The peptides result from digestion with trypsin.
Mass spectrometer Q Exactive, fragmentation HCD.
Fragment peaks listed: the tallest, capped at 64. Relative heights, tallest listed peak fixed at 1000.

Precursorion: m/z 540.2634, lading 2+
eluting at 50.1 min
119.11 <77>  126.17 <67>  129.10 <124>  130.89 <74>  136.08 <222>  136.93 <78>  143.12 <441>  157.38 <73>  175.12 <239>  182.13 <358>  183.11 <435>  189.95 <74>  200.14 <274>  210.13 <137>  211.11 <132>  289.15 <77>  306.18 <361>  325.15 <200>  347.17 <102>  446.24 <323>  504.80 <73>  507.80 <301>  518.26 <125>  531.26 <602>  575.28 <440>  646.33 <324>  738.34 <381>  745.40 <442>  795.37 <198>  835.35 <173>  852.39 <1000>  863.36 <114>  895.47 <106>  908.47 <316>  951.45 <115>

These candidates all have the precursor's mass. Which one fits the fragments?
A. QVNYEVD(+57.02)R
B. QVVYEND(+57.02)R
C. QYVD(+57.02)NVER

A
The b and y ions that match come to 7 for A, 4 for B and 2 for C.

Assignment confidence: good
Annotated peaks: 175.12 = y1 | 347.17 = y2 | 446.24 = y3 | 575.28 = y4 | 738.34 = y5 | 852.39 = y6 | 951.45 = y7 | 835.35 = y6-NH3 | 210.13 = b2-H2O | 211.11 = b2-NH3 | 325.15 = b3-NH3 | 200.14 = a2 | 531.26 = parent-H2O++ | 136.08 = imm(Y)